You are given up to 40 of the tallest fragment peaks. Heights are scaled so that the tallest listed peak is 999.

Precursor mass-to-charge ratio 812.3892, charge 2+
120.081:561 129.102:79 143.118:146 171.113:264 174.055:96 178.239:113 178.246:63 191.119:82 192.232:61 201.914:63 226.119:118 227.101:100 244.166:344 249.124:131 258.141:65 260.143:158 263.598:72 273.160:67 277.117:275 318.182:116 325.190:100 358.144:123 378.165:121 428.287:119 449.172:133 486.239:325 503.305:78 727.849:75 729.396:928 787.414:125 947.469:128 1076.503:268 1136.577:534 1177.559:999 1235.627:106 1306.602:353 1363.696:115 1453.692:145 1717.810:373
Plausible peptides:
1. VAFETEW(+31.99)PEMKPK (confidence 0.90)
PTMs: dioxidation on W7; Monoisotopic mass: 1622.7650 Da; Intensity explained: 68%; Cleavages seen: 8 of 12; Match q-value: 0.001; Protein: glutathione transferase (LOC113497263, A0A7E5VWQ0); Location: 34-46; Protein's organism: Trichoplusia ni; Neutral mass: 1622.764 Da; Order not fixed by the main ion series: V1-A2, P8-E9, M10-K11, P12-K13
Fragment ions:
imm(F) 120.081
y1-H2O 129.102
a2 143.118
b2 171.113
internal PE 227.101
y2 244.166
internal FE-CO 249.124
internal MK 260.143
internal FE 277.117
b3 318.182
internal PEM 358.144
internal FET 378.165
internal PEMK 486.239
y4 503.305
y6 729.396
y7 947.469
y8 1076.503
y9 1177.559
y10 1306.602

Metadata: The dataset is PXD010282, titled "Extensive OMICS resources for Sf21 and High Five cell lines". Species in the dataset: Spodoptera frugiperda and Trichoplusia ni. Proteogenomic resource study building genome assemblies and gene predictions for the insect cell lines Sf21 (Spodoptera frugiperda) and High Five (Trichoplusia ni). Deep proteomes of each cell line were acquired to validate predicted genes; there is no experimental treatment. The sample: strain: High Five; material: cells; extract: tryptic peptides, high pH reversed-phase prefractionated; method: MaxQuant Andromeda peak list, HCD FTMS. Peptides were generated by digestion with trypsin. The software merged each recognised isotope cluster into one peak at charge 1.